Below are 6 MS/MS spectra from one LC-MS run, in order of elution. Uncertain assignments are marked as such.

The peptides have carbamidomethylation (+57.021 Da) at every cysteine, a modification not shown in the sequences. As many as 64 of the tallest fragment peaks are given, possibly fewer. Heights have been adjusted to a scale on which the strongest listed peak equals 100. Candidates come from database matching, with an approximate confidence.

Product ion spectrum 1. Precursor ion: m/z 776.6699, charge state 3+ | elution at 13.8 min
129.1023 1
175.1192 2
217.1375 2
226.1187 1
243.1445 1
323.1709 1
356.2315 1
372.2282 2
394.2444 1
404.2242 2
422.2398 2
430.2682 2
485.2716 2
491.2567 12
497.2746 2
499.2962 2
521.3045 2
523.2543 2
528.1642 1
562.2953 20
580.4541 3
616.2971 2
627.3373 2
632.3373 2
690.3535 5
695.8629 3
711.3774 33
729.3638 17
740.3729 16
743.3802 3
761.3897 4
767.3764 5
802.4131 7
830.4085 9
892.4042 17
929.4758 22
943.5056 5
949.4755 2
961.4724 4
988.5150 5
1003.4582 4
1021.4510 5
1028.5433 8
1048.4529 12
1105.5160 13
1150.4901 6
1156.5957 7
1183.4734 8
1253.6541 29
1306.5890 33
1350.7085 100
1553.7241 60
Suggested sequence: NKIEFEGDDEEEDSQASTAGR selected as M+1
Confidence: 0.99
PTMs: none; Organism: Chlamydomonas reinhardtii; Observed mass: 2326.988 Da (M+1 peak); Order not shown by the fragments: N1-K2, G7-D9, D13-S14, T18-G20
Peak labels: 562.30: y6; 892.40: y9; 1048.45: b9; 491.26: y5; 1150.49: y11; 690.35: y7; 1021.45: y10; 761.39: b6; 1003.46: y10-H2O; 743.38: b6-H2O; 632.34: b5; 485.27: b4; 404.22: y4; 175.12: y1; 226.12: b2-NH3; 356.23: b3; 243.14: b2

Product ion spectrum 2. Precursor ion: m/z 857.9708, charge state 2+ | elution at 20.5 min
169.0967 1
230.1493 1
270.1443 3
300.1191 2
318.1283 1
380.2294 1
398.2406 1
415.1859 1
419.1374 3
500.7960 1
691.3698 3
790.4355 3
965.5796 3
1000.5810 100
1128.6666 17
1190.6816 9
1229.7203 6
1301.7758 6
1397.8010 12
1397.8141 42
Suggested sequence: [Formyl]-TSTPATKPIVQTSSLR
Confidence: 0.35
Observed mass: 1713.927 Da
Peak labels: 1000.58: y9; 1397.81: y13; 1128.67: y10; 1229.72: y11; 790.44: y7; 270.14: int. TPA; 691.37: y6; 300.12: b3-H2O; 398.24: int. PATK; 169.10: int. PA; 318.13: b3; 230.15: int. TK; 415.19: b4; 500.80: y9^2

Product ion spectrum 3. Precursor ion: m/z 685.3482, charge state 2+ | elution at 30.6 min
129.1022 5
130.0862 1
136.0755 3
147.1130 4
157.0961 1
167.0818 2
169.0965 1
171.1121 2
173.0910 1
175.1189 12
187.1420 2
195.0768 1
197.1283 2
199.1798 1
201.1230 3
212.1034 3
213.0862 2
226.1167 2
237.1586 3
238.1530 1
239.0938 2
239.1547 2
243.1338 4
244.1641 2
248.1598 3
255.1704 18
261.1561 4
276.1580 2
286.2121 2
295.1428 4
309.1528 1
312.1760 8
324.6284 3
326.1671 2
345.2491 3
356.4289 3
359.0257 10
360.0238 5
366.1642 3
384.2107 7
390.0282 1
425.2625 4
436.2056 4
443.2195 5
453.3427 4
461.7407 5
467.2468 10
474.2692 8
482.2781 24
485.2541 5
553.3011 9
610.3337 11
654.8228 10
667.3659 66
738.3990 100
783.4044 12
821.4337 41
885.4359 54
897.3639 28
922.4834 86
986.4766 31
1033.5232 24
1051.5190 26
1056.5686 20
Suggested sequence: [Formyl]-LLETM[Oxidation]AGQGLHR
Confidence: 0.90
PTMs: formylation on the N-terminus and oxidation on M5; Observed mass: 1368.682 Da; Order not shown by the fragments: L1-L2
Peak labels: 738.40: y7; 922.48: y9-CH4SO; 667.37: y6; 885.44: y8; 821.43: y8-CH4SO; 986.48: y9; 1051.52: y10-CH4SO; 482.28: y4; 255.17: b2; 175.12: y1; 610.33: y5; 467.25: b4-H2O; 312.18: y2; 384.21: b3; 485.25: b4; 443.22: y8^2; 425.26: y3; 243.13: int. LE; 237.16: b2-H2O; 171.11: int. GL

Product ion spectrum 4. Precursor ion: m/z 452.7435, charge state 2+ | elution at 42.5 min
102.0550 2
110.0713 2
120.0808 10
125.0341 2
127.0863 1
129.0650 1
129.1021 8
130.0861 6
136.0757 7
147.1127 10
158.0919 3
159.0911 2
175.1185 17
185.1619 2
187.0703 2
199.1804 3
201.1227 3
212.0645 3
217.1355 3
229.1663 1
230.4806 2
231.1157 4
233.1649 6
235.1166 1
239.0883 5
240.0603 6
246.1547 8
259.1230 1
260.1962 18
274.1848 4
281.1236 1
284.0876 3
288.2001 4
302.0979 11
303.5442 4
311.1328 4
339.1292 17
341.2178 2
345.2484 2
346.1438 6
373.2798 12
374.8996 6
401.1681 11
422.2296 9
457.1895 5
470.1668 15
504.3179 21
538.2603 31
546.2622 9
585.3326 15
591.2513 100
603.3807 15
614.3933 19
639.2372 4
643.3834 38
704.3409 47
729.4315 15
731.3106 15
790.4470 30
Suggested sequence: [Formyl]-TGDVMILK
Confidence: 0.85
PTMs: formylation on the N-terminus; Observed mass: 903.472 Da; Order not shown by the fragments: T1-G2
Peak labels: 504.32: y4; 260.20: y2; 603.38: y5; 373.28: y3; 302.10: b3; 401.17: b4; 147.11: y1; 129.10: y1-H2O; 130.09: y1-NH3; 284.09: b3-H2O; 102.06: a1; 187.07: b2

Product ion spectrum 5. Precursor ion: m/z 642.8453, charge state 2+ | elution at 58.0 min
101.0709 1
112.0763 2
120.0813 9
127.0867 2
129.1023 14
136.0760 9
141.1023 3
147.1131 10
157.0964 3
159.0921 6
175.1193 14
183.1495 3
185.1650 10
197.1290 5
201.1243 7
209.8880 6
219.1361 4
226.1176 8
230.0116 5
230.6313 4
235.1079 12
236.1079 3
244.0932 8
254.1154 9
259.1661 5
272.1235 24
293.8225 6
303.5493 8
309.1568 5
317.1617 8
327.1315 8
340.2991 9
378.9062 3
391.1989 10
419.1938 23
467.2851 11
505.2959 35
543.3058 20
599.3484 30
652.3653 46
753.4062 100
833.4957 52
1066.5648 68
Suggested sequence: K[Formyl]DFITFGTLSK
Confidence: 0.60
Lower-ranked matches: [Formyl]-KDFITFGTLSK (0.25)
The doubt is over which residue is modified.
Organism: Chlamydomonas reinhardtii; Observed mass: 1283.676 Da
Peak labels for the leading candidate: 753.41: y7; 652.37: y6; 505.30: y5; 272.12: b2; 419.19: b3; 129.10: a1; 391.20: a3; 147.11: y1; 254.12: b2-H2O; 120.08: Imm-F; 317.16: b5^2; 201.12: int. LS

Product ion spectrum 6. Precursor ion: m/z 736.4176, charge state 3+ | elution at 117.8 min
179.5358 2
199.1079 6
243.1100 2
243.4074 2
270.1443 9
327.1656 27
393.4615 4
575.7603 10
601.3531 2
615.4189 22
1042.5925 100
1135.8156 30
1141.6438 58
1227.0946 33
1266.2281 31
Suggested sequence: [Formyl]-AVAGLSAGGIGALVGSPADLTLIR
Confidence: 0.40
Observed mass: 2206.231 Da
Peak labels: 1042.59: y10; 1141.64: y11; 327.17: b4; 615.42: y5; 270.14: b3; 199.11: b2

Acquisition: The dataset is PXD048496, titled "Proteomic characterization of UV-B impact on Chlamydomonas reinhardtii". Species of origin: Chlamydomonas reinhardtii. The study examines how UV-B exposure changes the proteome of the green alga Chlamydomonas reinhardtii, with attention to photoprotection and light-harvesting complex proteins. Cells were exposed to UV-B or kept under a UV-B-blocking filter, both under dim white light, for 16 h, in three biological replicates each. Sample conditions: material: cells, membrane-enriched pellet; treatment: UV-B; time: 16 h; medium: High Salt Medium. The peptides come from proteins digested with trypsin. Recorded on Q Exactive HF.